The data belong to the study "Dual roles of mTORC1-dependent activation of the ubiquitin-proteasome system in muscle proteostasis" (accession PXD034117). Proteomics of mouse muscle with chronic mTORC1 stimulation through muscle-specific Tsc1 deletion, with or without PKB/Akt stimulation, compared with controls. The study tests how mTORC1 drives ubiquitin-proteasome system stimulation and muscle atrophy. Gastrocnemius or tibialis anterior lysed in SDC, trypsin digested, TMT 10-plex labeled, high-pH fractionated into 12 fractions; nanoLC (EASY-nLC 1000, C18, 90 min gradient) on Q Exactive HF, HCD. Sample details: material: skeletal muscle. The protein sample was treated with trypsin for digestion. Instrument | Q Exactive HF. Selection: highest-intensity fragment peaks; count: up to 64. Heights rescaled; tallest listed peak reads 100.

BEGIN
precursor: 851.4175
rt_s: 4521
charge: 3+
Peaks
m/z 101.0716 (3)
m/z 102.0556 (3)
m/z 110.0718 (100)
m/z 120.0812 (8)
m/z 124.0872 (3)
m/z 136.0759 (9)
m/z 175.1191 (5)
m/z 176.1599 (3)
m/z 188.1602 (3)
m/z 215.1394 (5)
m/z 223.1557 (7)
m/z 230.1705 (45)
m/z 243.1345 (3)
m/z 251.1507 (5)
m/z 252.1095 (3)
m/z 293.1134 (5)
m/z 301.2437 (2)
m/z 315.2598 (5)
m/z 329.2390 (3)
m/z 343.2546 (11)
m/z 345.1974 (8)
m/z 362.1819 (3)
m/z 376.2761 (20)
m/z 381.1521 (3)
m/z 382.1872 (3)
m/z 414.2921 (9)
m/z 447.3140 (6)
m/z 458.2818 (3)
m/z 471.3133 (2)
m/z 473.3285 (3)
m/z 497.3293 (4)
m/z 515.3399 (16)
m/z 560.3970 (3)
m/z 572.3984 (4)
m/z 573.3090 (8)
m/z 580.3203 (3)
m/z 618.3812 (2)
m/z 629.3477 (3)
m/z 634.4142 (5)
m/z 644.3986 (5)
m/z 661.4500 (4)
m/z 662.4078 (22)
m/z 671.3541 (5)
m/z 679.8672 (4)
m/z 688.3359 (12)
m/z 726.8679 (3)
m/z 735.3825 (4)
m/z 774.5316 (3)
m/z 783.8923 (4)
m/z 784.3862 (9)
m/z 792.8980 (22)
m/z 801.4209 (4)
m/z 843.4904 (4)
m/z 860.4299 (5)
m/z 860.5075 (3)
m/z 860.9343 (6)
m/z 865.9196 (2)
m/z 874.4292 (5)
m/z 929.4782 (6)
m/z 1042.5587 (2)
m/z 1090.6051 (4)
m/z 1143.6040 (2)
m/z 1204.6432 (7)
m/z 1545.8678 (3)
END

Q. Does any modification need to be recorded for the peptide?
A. Yes, the peptide has a TMT 6/10/11-plex tag on the N-terminus.

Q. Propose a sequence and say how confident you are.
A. (tmt)-LATFPTTENHQDYPFHIEY, 99%

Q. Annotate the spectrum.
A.
- imm(Q), 101.0716
- imm(E), 102.0556
- imm(H), 110.0718
- imm(F), 120.0812
- imm(Y), 136.0759
- int(IE-CO), 215.1394
- int(HI-CO), 223.1557
- whole tag, 230.1705
- int(IE), 243.1345
- int(HI), 251.1507
- int(NH), 252.1095
- y2-H2O, 293.1134
- a1, 315.2598
- b1, 343.2546
- int(ENH), 381.1521
- int(PFH), 382.1872
- b2, 414.2921
- b3-H2O, 497.3293
- b3, 515.3399
- a4, 634.4142
- b4-H2O, 644.3986
- b4, 662.4078
- b10^2, 671.3541
- b11-NH3^2, 726.8679
- b11^2, 735.3825
- b12-H2O^2, 783.8923
- b12-NH3^2, 784.3862
- b12^2, 792.8980
- b6, 860.5075
- b13-NH3^2, 865.9196
- b13^2, 874.4292
- b8, 1090.6051
- b9, 1204.6432

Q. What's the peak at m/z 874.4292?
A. The signal at m/z 874.4292 is annotated b13^2: the first 13 residues (LATFPTTENHQDY), charge 2+.

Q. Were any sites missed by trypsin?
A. Missed cleavages: none.

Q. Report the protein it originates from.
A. 1,5-anhydro-D-fructose reductase (Akr1e2, Q9DCT1), residues 283 to 301 (other genes whose proteins hold it: 1).

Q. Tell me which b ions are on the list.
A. b1, b2, b3, b4, b6, b8, b9, b10, b11, b12 and b13.